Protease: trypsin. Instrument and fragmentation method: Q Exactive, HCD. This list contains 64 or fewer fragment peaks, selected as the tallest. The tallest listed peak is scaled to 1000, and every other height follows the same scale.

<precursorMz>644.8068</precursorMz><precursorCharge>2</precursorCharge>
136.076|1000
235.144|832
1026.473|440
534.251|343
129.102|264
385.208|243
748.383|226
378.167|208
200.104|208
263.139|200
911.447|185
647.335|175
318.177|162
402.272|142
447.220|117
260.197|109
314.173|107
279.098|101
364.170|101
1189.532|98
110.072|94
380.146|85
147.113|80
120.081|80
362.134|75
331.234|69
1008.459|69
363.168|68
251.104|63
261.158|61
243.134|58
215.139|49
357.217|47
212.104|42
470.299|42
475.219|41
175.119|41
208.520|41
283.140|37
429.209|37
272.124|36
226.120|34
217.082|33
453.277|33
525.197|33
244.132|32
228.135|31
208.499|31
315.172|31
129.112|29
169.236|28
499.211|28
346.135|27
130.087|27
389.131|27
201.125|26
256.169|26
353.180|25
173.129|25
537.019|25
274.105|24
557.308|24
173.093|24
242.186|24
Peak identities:
m/z 129.102: y1-H2O
m/z 130.087: y1-NH3
m/z 136.076: immonium Y
m/z 147.113: y1
m/z 173.129: internal IS-CO
m/z 201.125: internal IS
m/z 215.139: internal TI
m/z 217.082: internal SE
m/z 235.144: a2
m/z 244.132: y2-NH3
m/z 251.104: internal YD-CO
m/z 261.158: y2
m/z 263.139: b2
m/z 274.105: internal SEG
m/z 279.098: internal YD
m/z 318.177: y3
m/z 362.134: internal DYT-H2O
m/z 378.167: b3
m/z 380.146: internal DYT
m/z 429.209: y4-H2O
m/z 447.220: y4
m/z 534.251: y5
m/z 647.335: y6
m/z 748.383: y7
m/z 911.447: y8
m/z 1008.459: y9-H2O
m/z 1026.473: y9
m/z 1189.532: y10
Top hit: VYDYTISEGNK (high, 99%)
PTMs: none | Elemental formula: C57H85N13O21 | Monoisotopic mass: 1287.5983 Da | Explained intensity: 71% | Backbone bonds with an ion: 10 of 10 | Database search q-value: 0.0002